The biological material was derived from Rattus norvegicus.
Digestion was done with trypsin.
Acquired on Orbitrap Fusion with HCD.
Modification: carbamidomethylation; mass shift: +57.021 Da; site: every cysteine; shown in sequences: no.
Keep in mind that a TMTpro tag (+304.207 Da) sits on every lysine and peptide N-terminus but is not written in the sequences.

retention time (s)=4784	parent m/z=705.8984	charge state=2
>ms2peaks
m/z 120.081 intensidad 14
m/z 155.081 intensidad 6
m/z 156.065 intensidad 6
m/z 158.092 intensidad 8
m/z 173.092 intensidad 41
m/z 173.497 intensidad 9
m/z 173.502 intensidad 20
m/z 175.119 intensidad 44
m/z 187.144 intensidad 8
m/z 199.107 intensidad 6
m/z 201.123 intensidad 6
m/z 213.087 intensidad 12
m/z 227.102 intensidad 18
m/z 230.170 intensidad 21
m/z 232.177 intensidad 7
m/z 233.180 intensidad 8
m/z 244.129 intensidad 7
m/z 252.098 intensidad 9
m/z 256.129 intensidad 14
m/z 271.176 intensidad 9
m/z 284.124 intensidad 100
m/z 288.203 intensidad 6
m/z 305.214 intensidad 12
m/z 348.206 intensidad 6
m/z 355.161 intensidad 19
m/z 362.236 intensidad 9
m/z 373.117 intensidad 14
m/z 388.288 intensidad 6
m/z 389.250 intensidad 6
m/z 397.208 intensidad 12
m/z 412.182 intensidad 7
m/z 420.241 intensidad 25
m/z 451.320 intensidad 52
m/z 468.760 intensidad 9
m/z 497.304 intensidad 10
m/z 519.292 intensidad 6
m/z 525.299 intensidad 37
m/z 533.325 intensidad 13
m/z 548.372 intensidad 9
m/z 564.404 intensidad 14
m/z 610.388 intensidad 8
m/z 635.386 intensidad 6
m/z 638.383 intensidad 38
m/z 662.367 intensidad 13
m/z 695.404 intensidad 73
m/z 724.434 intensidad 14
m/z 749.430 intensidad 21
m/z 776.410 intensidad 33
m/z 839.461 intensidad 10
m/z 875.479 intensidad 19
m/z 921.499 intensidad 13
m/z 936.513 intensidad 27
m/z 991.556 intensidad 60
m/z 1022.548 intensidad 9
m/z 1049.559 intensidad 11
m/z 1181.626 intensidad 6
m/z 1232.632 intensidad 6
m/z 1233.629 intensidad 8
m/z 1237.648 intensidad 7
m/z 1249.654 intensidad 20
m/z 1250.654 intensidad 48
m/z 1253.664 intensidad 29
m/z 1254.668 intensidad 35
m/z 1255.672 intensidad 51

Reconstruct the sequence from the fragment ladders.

Precursor m/z 705.8984 at 2+ works out to 1409.782 Da neutral mass.

y series, reading in from the C-terminus, initial value water plus a proton (19.018):
y1 175.119: +156.101 = R
y2 288.203: +113.084 = L/I
y3 389.250: +101.047 = T
y5 635.386: +246.136 = a gap, perhaps F + V
y6 749.430: +114.044 = N
y8 991.556: +242.126 = a gap, perhaps E + L/I
Gap between the last y ion and the whole peptide (MH+): 419.23 = D with the terminal +304.21

In the b series, reading runs from the N-terminus and begins at a proton (1.007):
b1 420.241: +419.234 = D with the terminal +304.21
b2 533.325: +113.084 = L/I
b3 662.367: +129.042 = E
b4 776.410: +114.043 = N
b5 875.479: +99.069 = V
b6 1022.548: +147.069 = F
From the last b ion to the whole peptide (MH+, less water): 370.23 = a stretch that the mass alone does not identify

The matched sequence, DIENVFTIR, has a theoretical mass of 1409.784 Da. The masses do not tell L from I, so that choice is not read from the ladders.

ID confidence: 0.99
Peaks accounted for: y8 at 991.56; y1 at 175.12; b4 at 776.41; b1 at 420.24; y6 at 749.43; b5 at 875.48; immonium F at 120.08; b3 at 662.37; b2 at 533.33; whole tag at 305.21; b6 at 1022.55; y2-NH3 at 271.18; y1-NH3 at 158.09; y4-NH3 at 519.29; y2 at 288.20; y5 at 635.39; y3 at 389.25